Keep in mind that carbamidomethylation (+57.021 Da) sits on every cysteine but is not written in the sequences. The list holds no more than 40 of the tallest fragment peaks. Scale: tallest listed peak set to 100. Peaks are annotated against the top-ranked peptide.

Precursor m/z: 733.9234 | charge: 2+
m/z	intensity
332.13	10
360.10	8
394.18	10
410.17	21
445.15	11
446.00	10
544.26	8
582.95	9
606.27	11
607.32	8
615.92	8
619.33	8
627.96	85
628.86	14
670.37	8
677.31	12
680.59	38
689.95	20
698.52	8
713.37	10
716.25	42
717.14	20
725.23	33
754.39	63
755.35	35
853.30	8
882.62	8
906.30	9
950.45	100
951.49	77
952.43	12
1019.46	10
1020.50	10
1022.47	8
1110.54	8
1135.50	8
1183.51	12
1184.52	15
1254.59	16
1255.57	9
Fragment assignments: none made
Candidates: not identified
Neutral mass: 1465.832 Da

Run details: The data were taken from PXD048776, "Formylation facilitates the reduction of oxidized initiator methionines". The sample is from Escherichia coli. The study asks how formylation or acetylation of initiator methionines affects their oxidation and their enzymatic reduction by methionine sulfoxide reductases. These two runs appear to be in vitro assays of a formylated MobB N-terminal substrate reduced by MsrA or by MsrB. Sample details: method: C18 nanoLC, Orbitrap Fusion Lumos, positive mode, DDA CID. The digest was prepared with trypsin. Ion dissociation was performed by CID. Fragment m/z values are accurate only to about 0.5.